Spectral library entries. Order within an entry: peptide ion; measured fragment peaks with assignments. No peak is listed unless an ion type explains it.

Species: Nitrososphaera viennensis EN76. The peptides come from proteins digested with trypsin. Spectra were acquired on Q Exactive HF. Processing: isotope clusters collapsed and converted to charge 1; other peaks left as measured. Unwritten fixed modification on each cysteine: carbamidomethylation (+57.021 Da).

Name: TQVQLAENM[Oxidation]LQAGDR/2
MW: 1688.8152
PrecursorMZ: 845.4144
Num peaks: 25
175.119 15 y1
202.119 5 a2
212.103 5 b2-H2O
230.113 100 b2
329.182 31 b3
341.217 7 int(VQL)
347.167 15 y3
418.204 26 y4
457.241 13 b4
546.259 12 y5
570.325 6 b5
659.347 14 y6
806.381 12 y7
856.427 12 y8-CH4SO
920.424 21 y8
985.471 25 y9-CH4SO
1049.466 28 y9
1056.506 46 y10-CH4SO
1120.505 71 y10
1169.589 36 y11-CH4SO
1233.588 43 y11
1297.650 24 y12-CH4SO
1361.647 26 y12
1396.716 17 y13-CH4SO
1460.718 19 y13
P(correct): 0.99

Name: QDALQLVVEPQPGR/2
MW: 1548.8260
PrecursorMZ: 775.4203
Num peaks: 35
175.119 9 y1
216.099 5 a2
226.082 4 b2-H2O
227.065 5 b2-NH3
242.150 16 int(LQ)
244.092 20 b2
297.120 10 b3-H2O
298.103 6 b3-NH3
300.155 5 int(DAL)
312.166 5 y3-NH3
313.187 6 int(ALQ)
315.130 44 b3
329.194 22 y3
341.218 4 int(QLV)
410.203 9 b4-H2O
411.186 13 b4-NH3
428.214 35 b4
538.260 8 b5-H2O
539.245 21 b5-NH3
554.304 83 y5
556.272 9 b5
651.352 7 b6-H2O
652.329 15 b6-NH3
669.353 7 b6
683.346 43 y6
751.400 4 b7-NH3
768.424 4 b7
782.415 96 y7
881.484 100 y8
994.567 71 y9
1104.615 4 y10-H2O
1105.602 11 y10-NH3
1122.625 59 y10
1235.705 23 y11
1306.739 5 y12
P(correct): 0.99

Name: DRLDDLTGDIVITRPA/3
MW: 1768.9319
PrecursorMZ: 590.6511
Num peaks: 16
185.165 9 int(IV-CO)
187.108 13 y2
213.160 5 int(IV)
343.209 4 y3
371.240 4 int(ITR)
444.256 36 y4
470.308 4 int(VITR)
500.244 5 b4
557.341 63 y5
615.274 16 b5
656.409 59 y6
728.356 22 b6
886.424 5 b8
1001.452 100 b9
1114.531 20 b10
1213.605 5 b11
P(correct): 0.99

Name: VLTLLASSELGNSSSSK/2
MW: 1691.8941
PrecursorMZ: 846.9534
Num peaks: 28
129.102 4 y1-H2O
185.165 18 a2
187.144 10 int(LT-CO)
213.160 20 b2
215.139 14 int(LT)
227.175 7 int(LL)
296.196 24 b3-H2O
310.212 11 int(LTL-H2O)
314.207 31 b3
321.177 5 y3
328.223 20 int(LTL)
399.260 6 int(TLLA)
408.209 8 y4
409.280 16 b4-H2O
427.291 10 b4
441.306 6 int(LTLL)
495.241 10 y5
609.281 8 y6
611.412 5 b6
666.303 30 y7
779.389 22 y8
908.431 15 y9
995.461 20 y10
1082.494 58 y11
1135.523 5 y12-H2O
1136.514 6 y12-NH3
1153.532 100 y12
1266.619 36 y13
P(correct): 0.99

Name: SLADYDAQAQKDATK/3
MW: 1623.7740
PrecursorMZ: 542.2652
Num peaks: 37
129.102 8 y1-H2O
130.086 4 y1-NH3
136.076 19 immonium Y
147.113 7 y1
159.076 4 int(AD-CO)
173.128 100 a2
187.072 5 int(AD)
200.103 2 int(AQ)
201.123 24 b2
230.150 1 y2-H2O
248.160 5 y2
251.103 6 int(DY-CO)
272.160 2 b3
279.098 9 int(DY)
315.129 2 int(DAQ)
319.197 6 y3
350.135 4 int(ADY)
394.124 6 int(DYD)
434.224 8 y4
465.162 6 int(ADYD)
562.319 6 y5
596.280 1 b11(2+)
673.353 2 y6-NH3
690.377 7 y6
761.416 19 y7
871.462 1 y8-H2O
872.447 6 y8-NH3
889.471 9 y8
960.509 21 y9
1058.512 3 y10-NH3
1075.538 18 y10
1221.570 6 y11-NH3
1238.601 25 y11
1335.611 3 y12-H2O
1353.629 18 y12
1406.646 6 y13-H2O
1424.665 51 y13
P(correct): 0.99